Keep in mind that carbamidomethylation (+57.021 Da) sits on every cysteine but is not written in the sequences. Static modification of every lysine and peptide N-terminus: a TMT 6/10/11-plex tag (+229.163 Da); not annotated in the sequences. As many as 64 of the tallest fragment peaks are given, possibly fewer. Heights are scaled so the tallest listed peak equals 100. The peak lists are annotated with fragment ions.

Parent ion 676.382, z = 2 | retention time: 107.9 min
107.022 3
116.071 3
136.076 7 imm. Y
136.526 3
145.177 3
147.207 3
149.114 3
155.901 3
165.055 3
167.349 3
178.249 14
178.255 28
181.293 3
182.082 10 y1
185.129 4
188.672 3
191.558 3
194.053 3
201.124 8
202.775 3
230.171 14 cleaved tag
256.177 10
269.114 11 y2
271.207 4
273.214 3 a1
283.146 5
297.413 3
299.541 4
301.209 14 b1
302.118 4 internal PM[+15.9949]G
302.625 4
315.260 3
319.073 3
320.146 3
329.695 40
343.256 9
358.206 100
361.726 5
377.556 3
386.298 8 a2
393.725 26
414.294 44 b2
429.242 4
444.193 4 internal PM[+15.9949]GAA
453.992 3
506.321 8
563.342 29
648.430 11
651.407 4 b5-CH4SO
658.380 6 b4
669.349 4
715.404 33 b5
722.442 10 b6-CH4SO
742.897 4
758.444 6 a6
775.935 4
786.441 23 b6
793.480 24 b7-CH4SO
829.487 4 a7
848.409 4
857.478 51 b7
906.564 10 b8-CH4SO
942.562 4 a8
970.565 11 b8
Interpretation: ALPM[+15.9949]GAALLSY
Match confidence: 95%
Mods: oxidation on M4
Share of listed intensity explained: 44%
Bond coverage: 9 of 10
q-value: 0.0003
Protein: Amidohydrolase (Dhaf_4224, B8FUG1)
Location: 374-384
Taxon: Desulfitobacterium hafniense

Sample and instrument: Sample: Desulfitobacterium hafniense DCB-2. Sample conditions: strain: DCB-2; material: cells; extract: OFF-Gel peptide fraction; fraction: 04. Digested with trypsin. Recorded with HCD fragmentation (instrument: Orbitrap Fusion Lumos).